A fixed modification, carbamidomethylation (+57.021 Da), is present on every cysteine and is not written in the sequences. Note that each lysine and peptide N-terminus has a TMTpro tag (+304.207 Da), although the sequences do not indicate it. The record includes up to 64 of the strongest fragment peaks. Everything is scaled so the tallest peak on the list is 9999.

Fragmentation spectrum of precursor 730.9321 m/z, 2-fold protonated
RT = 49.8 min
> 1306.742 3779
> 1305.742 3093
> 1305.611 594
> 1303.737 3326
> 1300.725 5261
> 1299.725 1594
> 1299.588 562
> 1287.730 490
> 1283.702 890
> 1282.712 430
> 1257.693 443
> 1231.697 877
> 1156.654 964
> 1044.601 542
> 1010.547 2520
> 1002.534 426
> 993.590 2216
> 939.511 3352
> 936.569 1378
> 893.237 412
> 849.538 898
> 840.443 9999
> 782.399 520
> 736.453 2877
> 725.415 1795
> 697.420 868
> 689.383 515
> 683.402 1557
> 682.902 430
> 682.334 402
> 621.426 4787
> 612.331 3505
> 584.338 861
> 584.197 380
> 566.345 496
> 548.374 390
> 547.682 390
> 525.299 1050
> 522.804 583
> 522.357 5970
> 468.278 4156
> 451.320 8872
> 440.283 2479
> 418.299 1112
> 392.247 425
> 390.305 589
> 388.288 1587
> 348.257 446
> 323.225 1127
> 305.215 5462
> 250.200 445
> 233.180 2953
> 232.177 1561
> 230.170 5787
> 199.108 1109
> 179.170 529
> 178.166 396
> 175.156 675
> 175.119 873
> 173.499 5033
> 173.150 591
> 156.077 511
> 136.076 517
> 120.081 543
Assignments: 451.32 -> y1 +K, 522.36 -> y2 +A, 621.43 -> y3 +V, 736.45 -> y4 +D, 849.54 -> y5 +L, 936.57 -> y6 +S, 993.59 -> y7 +G, 468.28 -> b1 +Y, 525.30 -> b2 +G, 612.33 -> b3 +S, 725.42 -> b4 +L, 840.44 -> b5 +D, 939.51 -> b6 +V, 1010.55 -> b7 +A, 440.28 -> a1, 584.34 -> a3, 697.42 -> a4, 136.08 -> imm(Y), 305.22 -> tag ion
Putative IDs:
* YGSLDVAK [99%]
Mods: only the fixed ones | Chemical formula: C54[13C]14H111N11[15N]4O19 | Matched intensity: 53% | Residues the ladder does not order: none

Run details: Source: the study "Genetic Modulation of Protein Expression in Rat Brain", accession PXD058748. Derived from Rattus norvegicus. Conditions of this sample: material: whole brain. Digested with trypsin. The instrument was Orbitrap Fusion, and the fragmentation method was HCD.